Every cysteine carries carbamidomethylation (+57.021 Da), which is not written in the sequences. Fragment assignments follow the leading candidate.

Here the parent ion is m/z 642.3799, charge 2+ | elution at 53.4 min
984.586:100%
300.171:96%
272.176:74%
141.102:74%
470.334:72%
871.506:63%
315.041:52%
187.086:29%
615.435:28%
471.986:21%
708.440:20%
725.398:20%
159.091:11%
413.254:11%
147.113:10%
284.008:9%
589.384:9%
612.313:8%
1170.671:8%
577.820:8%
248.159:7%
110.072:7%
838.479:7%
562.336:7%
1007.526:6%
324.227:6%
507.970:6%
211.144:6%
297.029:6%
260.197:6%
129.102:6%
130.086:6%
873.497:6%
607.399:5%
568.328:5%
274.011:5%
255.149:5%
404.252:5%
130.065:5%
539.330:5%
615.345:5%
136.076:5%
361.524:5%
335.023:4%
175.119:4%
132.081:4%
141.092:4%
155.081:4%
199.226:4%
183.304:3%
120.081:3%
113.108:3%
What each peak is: 147.113 is y(1)+ +K, 260.197 is y(2)+ +I, 470.334 is y(4)+ +PL, 607.399 is y(5)+ +H, 708.440 is y(6)+ +T, 871.506 is y(7)+ +Y, 984.586 is y(8)+ +L, 1170.671 is y(9)+ +W, 300.171 is b(2)+ +LW, 413.254 is b(3)+ +L, 129.102 is y(1)-H2O+, 130.086 is y(1)-NH3+, 272.176 is a(2)+, 211.144 is internal-PL, 324.227 is internal-PLI, 110.072 is imm. H, 136.076 is imm. Y, 159.091 is imm. W
Plausible peptides:
1. LWLYTHPLIK: secure
Molecular formula: C65H98N14O13 | Theoretical neutral mass: 1282.7438 Da | Precursor mass error: +1.1 ppm | Bonds covered: 8 of 9 | From protein: Cytosolic arginine sensor for mTORC1 subunit 1 (CASTOR1, Q8WTX7) | Stretches of unproven order: P7-L8

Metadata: The sample originates from Homo sapiens. Fragmented by HCD.